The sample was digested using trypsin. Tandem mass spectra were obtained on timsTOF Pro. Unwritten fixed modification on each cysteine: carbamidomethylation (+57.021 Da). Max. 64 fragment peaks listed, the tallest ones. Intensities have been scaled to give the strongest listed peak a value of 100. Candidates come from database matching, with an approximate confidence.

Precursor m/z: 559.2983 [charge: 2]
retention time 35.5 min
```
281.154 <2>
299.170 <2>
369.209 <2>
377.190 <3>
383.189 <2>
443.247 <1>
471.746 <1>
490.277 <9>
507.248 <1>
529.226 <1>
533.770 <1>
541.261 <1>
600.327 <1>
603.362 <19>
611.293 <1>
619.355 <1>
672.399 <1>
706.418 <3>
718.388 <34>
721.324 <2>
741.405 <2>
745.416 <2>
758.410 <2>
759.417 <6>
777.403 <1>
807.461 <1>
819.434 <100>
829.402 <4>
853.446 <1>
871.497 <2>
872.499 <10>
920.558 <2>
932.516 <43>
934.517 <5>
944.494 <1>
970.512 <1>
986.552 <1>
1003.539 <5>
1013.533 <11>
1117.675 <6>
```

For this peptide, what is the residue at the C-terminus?
Arginine, written R.

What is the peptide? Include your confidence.
NAITDLIMAR
Reliability: near certain, 99%
Next best: -

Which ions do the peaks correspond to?
b(3)-H2O 281.154, b(3) 299.170, y(3) 377.190, b(4)-NH3 383.189, internal ITDL 443.247, y(4) 490.277, y(5) 603.362, b(6)-NH3 611.293, y(6) 718.388, b(7) 741.405, y(7) 819.434, y(8) 932.516

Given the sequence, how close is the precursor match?
Computed m/z 559.3053, giving -12.6 ppm error.